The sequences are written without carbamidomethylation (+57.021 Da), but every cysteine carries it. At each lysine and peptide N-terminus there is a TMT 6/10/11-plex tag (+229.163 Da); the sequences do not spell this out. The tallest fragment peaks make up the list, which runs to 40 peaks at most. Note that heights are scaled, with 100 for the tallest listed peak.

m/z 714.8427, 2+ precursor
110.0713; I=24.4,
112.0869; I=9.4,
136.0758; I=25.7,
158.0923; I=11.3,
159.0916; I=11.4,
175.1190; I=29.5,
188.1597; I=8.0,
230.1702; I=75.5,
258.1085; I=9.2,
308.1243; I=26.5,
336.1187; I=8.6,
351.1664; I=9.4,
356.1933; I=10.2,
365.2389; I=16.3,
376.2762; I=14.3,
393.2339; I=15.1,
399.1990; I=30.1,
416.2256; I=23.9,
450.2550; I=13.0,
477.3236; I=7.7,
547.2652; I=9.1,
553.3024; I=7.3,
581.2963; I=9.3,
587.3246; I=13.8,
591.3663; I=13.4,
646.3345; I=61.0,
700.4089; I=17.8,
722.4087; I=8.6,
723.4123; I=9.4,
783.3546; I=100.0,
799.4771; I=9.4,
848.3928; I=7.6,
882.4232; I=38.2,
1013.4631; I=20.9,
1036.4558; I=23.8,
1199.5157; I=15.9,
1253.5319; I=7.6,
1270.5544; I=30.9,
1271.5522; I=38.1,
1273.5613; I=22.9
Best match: YGMSDVMPSGR (firm)
Modifications: only the fixed ones
Chemical formula: C57[13C]4H98N15[15N]O19S2
Calculated mass: 1427.6740 Da
Share of listed intensity explained: 62%
From protein: Pumilio homolog 1 (PUM1, Q14671)
Protein positions: 819-829
Organism: Homo sapiens
Neutral mass: 1427.671 Da
Order not fixed by the main ion series: S4-D5, P8-G10
Peak annotations: y1 = 175.1190; y4 = 416.2256; y5 = 547.2652; y6 = 646.3345; y8 = 848.3928; y10 = 1036.4558; b1 = 393.2339; b2 = 450.2550; b3 = 581.2963; b5 = 783.3546; b6 = 882.4232; b7 = 1013.4631; y1-NH3 = 158.0923; y4-NH3 = 399.1990; a1 = 365.2389; a3 = 553.3024; immonium R-NH3 = 112.0869; immonium Y = 136.0758; intact tag = 230.1702

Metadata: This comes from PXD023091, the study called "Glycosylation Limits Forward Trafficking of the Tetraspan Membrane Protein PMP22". Sample: Homo sapiens. Conditions of this sample: strain: HEK293; material: cell lysate; treatment: anti-myc co-immunoprecipitation (PMP22 bait); extract: anti-myc immunoprecipitate; method: TMT 6-plex, MudPIT LC-MS/MS. Proteins were cut into peptides with trypsin. For these spectra the fragmentation method was HCD.